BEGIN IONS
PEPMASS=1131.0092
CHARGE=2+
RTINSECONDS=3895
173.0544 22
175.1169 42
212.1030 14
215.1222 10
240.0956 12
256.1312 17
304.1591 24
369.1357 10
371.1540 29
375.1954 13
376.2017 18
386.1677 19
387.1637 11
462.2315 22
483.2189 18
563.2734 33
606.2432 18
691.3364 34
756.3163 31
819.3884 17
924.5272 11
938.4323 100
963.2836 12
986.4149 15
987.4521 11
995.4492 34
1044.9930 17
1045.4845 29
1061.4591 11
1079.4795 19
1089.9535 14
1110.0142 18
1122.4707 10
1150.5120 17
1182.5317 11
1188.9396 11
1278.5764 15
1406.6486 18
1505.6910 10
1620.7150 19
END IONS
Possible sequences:
- (carb)-EVNPSADVQQAMEQQTSAER 90%
Cleavages seen: 17 of 19
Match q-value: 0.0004
Protein match: Phosphoesterase (hflC, I3R2N0)
Organism: Haloferax mediterranei
Peak annotations: y1 at 175.1169, y2 at 304.1591, y3 at 375.1954, y4 at 462.2315, y5 at 563.2734, y6 at 691.3364, y7 at 819.3884, y9 at 1079.4795, y10 at 1150.5120, y11 at 1278.5764, y12 at 1406.6486, y13 at 1505.6910, y14 at 1620.7150, y17++ at 938.4323, y18++ at 995.4492, y19++ at 1044.9930, b1 at 173.0544, b3 at 386.1677, b4 at 483.2189, b7 at 756.3163, b11 at 1182.5317, y9-H2O at 1061.4591, b3-NH3 at 369.1357, int(NP) at 212.1030, int(PSA) at 256.1312, int(PSAD) at 371.1540

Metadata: The sample was prepared from Haloferax mediterranei ATCC 33500. Experimental condition: strain: R-4 (ATCC 33500); material: membrane fraction (detergent micelles); genotype: wild type; treatment: anaerobic with 50 mM nitrate (denitrifying); time: 6 days anaerobic incubation; medium: 20% salt water with 0.5% yeast extract; extract: Triton X-100 solubilised membrane proteins; method: reversed-phase peptide LC, positive ESI QTOF, Auto MS/MS. Proteolysis: trypsin. Precursor fragmentation: CID.